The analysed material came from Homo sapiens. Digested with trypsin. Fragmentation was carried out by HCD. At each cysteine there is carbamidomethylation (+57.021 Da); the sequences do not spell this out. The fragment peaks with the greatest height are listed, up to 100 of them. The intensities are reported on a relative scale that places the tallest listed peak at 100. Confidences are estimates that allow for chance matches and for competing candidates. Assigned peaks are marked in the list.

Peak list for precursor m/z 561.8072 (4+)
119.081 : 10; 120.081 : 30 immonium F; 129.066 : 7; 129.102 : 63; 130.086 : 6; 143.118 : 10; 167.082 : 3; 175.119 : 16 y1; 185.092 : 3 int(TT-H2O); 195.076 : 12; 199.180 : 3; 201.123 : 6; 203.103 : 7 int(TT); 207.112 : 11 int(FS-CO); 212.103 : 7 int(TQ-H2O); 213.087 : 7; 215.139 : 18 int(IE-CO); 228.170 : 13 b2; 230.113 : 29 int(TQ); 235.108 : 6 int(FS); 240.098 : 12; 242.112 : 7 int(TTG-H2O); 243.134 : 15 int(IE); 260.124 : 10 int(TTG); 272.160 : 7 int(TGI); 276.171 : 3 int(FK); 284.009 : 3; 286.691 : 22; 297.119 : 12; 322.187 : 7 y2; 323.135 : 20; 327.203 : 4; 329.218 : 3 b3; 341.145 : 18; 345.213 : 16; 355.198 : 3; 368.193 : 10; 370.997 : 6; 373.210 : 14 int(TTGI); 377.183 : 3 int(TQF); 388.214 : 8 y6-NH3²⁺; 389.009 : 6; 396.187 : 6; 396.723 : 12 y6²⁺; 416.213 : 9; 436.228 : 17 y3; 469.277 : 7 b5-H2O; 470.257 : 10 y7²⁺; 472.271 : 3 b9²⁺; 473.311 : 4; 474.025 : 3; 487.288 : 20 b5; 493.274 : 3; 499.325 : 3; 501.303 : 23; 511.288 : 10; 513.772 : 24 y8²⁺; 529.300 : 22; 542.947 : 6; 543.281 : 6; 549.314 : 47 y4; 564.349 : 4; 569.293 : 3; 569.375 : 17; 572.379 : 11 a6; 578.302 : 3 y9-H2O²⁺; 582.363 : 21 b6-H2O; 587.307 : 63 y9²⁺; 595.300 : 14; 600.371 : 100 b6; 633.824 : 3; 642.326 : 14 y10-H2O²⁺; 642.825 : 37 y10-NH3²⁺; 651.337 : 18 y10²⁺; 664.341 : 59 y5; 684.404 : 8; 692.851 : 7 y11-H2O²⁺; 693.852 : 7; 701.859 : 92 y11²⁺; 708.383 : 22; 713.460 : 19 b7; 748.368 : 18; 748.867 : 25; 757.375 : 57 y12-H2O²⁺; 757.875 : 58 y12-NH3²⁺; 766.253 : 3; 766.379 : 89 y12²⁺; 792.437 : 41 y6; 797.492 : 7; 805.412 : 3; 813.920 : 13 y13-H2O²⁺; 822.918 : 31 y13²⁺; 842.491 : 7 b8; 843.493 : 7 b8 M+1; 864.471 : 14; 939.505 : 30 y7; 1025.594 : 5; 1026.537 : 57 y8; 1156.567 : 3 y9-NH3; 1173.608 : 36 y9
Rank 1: VKTTGIIETQFSFKDLNFR [very strong, 99%]
Mods: none
Elemental formula: C103H162N26O30
Monoisotopic mass: 2243.1950 Da
Mass error: +2.1 ppm
Share of listed intensity explained: 71%
Source protein: Guanine nucleotide-binding protein G(t) subunit alpha-1 (GNAT1, P11488)
Stretches of unproven order: V1-K2, T4-G5